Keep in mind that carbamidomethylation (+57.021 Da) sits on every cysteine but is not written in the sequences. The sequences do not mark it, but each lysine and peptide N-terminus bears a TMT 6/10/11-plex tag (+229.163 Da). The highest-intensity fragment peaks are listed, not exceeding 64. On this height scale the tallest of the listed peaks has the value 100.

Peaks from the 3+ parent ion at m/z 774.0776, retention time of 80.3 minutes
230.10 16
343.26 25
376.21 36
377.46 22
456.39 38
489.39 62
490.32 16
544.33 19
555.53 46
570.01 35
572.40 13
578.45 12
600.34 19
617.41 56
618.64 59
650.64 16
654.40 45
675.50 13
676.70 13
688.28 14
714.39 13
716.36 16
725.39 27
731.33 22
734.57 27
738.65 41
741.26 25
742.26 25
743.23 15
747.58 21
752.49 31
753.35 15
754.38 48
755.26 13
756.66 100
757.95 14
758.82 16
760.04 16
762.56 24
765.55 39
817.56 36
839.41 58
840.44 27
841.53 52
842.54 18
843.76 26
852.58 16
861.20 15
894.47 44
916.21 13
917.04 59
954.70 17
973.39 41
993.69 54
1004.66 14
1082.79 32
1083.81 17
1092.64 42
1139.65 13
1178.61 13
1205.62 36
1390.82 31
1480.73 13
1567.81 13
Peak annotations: 376.21 [y1], 489.39 [y2], 617.41 [y3], 754.38 [y4], 841.53 [y5], 954.70 [y6], 741.26 [y11²⁺], 578.45 [b3], 839.41 [b5], 1178.61 [b8], 618.64 [b9²⁺], 852.58 [b13²⁺], 973.39 [b15²⁺], 600.34 [y3-NH3], 731.33 [b11-H2O²⁺], 490.32 [y2 13C], 755.26 [y4 13C], 840.44 [b5 13C], 842.54 [y5 13C]
Best match: SFNCTPIEGMLSHQLK [almost certain]
Elemental formula: C96[13C]8H168N24[15N]2O29S2
Mass error: -0.5 ppm
Cleavages seen: 10 of 15
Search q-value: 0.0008
Source protein: Proliferation-associated protein 2G4 (PA2G4, Q9UQ80)
Protein positions: 176-191
Measured neutral mass: 2319.211 Da
Order taken from the database: S1-N3, C4-T5, P6-E8

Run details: Organism(s): Homo sapiens. Sample conditions: material: bronchoalveolar lavage fluid supernatant; mixed groups: active TB pretreatment and end of treatment in one TMT set; extract: albumin and IgG depleted, C18 StageTip fractionated peptides; fraction: fraction 8. The proteins were cleaved with trypsin. Spectra were acquired by CID fragmentation; the instrument was Orbitrap Fusion Lumos. Fragment m/z values are accurate only to about 0.5.